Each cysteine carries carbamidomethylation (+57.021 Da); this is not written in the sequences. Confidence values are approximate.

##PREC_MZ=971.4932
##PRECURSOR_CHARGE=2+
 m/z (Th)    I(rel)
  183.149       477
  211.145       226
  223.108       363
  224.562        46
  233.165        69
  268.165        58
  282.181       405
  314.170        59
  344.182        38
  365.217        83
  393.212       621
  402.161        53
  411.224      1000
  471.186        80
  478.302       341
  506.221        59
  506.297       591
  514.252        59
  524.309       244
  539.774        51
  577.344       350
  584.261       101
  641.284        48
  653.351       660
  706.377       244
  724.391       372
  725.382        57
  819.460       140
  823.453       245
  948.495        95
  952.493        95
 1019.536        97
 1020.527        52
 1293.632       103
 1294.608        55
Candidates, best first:
  (-17.03)-QAIPLAELEAVESGGASLFG (90%)
Modifications: cyclisation to pyroglutamate on the N-terminus | Elemental formula: C87H136N20O30 | Monoisotopic mass: 1940.9731 Da | Mass error: -0.7 ppm | Matched intensity: 65% | Backbone bonds with an ion: 7 of 19 | Source protein: Ribosomal protein YMR-31 (BJF96_g3105, A0A2J8D8V9) | Location: 118-137 | Precursor neutral mass: 1940.972 Da
Assigned peaks: y2 at 223.108, a3 at 268.165, internal AIP at 282.181, internal LAE at 314.170, a4 at 365.217, b4 at 393.212, internal PLAE at 411.224, a5 at 478.302, b5 at 506.297, internal PLAEL at 524.309, internal PLAELE at 653.351, b7 at 706.377, b8 at 819.460, b9 at 948.495, b10 at 1019.536

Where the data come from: The material is from Verticillium dahliae JR2. The study characterises the four velvet proteins of the plant-pathogenic fungus Verticillium dahliae (Vel1, Vel2, Vel3, Vos1) in development, secondary metabolism and tomato infection. For the proteomics part, GFP-tagged velvet proteins were affinity-purified from vegetative mycelium with GFP-Trap beads and compared with free GFP and wild-type controls to find interaction partners. Experimental condition: strain: JR2; material: mycelium; medium: potato dextrose medium; time: 72 h growth; extract: GFP-Trap affinity pull-down. The protein sample was treated with trypsin for digestion. Data were collected on Q Exactive HF. Note that fragments of known charge are reported as if singly charged.